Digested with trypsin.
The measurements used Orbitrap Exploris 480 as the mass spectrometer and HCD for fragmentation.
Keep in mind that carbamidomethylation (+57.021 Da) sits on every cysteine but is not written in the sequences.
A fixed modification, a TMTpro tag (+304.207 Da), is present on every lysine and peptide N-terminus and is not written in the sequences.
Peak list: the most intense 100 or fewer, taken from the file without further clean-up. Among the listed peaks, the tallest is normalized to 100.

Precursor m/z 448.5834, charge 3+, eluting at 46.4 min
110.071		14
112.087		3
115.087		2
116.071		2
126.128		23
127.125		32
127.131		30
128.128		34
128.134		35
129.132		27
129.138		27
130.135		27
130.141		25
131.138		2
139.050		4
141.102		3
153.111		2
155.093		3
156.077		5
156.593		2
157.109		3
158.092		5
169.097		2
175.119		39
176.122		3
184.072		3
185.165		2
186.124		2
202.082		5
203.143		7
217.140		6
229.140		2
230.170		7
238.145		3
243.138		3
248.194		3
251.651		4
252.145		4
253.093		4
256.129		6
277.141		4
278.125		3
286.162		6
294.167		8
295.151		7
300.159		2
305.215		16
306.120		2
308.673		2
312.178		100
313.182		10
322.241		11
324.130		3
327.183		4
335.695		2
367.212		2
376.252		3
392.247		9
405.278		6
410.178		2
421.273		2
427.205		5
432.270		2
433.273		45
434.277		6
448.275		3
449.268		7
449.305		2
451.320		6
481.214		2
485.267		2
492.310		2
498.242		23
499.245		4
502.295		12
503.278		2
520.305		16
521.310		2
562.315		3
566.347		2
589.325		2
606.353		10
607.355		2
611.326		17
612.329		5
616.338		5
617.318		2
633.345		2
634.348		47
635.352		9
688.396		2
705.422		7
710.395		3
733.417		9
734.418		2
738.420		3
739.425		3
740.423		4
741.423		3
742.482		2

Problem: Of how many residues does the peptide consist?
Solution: 9 residues.

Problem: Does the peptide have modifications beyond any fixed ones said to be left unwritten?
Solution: No modification to report.

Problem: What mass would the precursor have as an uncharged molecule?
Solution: Evaluating 3 × (m/z − 1.00728) gives 1342.728 Da.

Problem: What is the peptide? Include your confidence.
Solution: QSNVIADHR
Confidence: 99%

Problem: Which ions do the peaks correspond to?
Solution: y2 312.178, b3 634.348, b1 433.273, y1 175.119, reporter 128.134, reporter 128.128, reporter 127.125, reporter 127.131, reporter 130.135, reporter 129.138, reporter 129.132, reporter 130.141, y4 498.242, reporter 126.128, y5 611.326, b2 520.305, tag ion 305.215, immonium H 110.071, b2-H2O 502.295, y2 13C 313.182, a3 606.353, b3 13C 635.352, b4 733.417, y2-H2O 294.167, y2-NH3 295.151, a4 705.422, b1 13C 434.277, a1 405.278, y1-NH3 158.092, b3-H2O 616.338, internal-SN 202.082, y5 13C 612.329, y3 427.205, internal-DH 253.093, y4 13C 499.245, immonium R-NH3 112.087, internal-SN-H2O 184.072, y6 710.395, y1 13C 176.122, y1-H2O 157.109, internal-ADH 324.130, a2 492.310, b2 13C 521.310, b3-NH3 617.318, y2++ 156.593, y4-NH3 481.214, b4 13C 734.418, y3-NH3 410.178, reporter 131.138, b2-NH3 503.278, a3 13C 607.355

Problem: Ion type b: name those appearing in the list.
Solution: b1, b2, b3 and b4.

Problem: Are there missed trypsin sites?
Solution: Missed cleavages: none.

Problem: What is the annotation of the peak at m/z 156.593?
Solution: That peak, m/z 156.593, is y2++: the last 2 residues (HR), charge 2+.